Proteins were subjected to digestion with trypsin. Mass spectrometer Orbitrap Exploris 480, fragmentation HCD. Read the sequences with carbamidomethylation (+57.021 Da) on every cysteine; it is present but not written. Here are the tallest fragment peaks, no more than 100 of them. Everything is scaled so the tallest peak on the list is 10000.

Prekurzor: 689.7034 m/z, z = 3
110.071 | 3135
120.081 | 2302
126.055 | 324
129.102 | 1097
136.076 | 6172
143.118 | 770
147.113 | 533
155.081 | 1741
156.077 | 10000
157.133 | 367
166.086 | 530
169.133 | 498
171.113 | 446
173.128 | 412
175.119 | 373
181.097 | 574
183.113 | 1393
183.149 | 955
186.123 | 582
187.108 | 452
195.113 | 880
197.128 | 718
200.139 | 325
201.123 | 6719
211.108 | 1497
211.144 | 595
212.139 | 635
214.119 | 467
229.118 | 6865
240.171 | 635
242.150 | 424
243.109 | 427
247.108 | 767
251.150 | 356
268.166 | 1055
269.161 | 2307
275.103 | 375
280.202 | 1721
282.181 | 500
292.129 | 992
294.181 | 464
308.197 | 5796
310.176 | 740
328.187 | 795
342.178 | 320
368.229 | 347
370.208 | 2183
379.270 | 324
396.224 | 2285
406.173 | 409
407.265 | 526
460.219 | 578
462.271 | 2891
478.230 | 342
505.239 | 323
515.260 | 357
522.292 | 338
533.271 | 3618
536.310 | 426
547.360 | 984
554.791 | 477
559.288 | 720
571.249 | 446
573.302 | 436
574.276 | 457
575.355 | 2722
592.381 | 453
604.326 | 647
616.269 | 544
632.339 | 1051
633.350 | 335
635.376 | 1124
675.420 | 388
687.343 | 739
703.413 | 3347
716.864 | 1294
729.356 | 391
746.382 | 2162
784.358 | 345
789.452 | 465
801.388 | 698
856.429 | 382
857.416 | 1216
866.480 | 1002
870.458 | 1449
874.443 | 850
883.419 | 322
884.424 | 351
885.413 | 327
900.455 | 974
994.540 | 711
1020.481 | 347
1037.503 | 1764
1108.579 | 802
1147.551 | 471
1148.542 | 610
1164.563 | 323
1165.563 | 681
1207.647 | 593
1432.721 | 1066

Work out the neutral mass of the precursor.
Computed: 2066.088 Da. Method: (m/z − 1.00728) × 3.

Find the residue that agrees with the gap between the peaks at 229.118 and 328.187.
Subtraction gives 99.069, which matches the residue mass of valine (V) (99.068).

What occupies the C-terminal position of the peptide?
It is histidine (H).

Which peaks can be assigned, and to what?
156.077: y1 +H
269.161: y2 +L
370.208: y3 +T
533.271: y4 +Y
632.339: y5 +V
746.382: y6 +N
874.443: y7 +Q
1037.503: y8 +Y
1165.563: y9 +Q
1432.721: y12 +PGI
716.864: y12 2+
870.458: y15 2+ +PPI
229.118: b2 +EV
328.187: b3 +V
522.292: b5 +PP
635.376: b6 +I
789.452: b8 +PG
251.150: y2-H2O
515.260: y4-H2O
729.356: y6-NH3
856.429: y7-H2O
857.416: y7-NH3
1020.481: y8-NH3
1147.551: y9-H2O
1148.542: y9-NH3
574.276: y9-H2O 2+
211.108: b2-H2O
310.176: b3-H2O
201.123: a2
143.118: internal GI-CO
155.081: internal PG
169.133: internal VP-CO
171.113: internal GI
183.149: internal PI-CO
186.123: internal NV-CO
195.113: internal PP
197.128: internal VP
211.144: internal PI
214.119: internal NV
242.150: internal IQ
243.109: internal QN
268.166: internal IPG
292.129: internal QY
294.181: internal VPP
308.197: internal PPI
342.178: internal QNV
396.224: internal PGIQ
406.173: internal YQN
407.265: internal VPPI
462.271: internal PPIPG
478.230: internal NVYT
505.239: internal YQNV
559.288: internal PGIQY
575.355: internal PPIPGI
687.343: internal PGIQYQ
110.071: imm H
136.076: imm Y

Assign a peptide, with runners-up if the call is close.
EVVPPIPGIQYQNVYTLH (prob. 0.99)

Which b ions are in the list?
b2, b3, b5, b6 and b8.

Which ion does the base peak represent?
The ion y1 accounts for m/z 156.077: the last residue (H), charge 1+.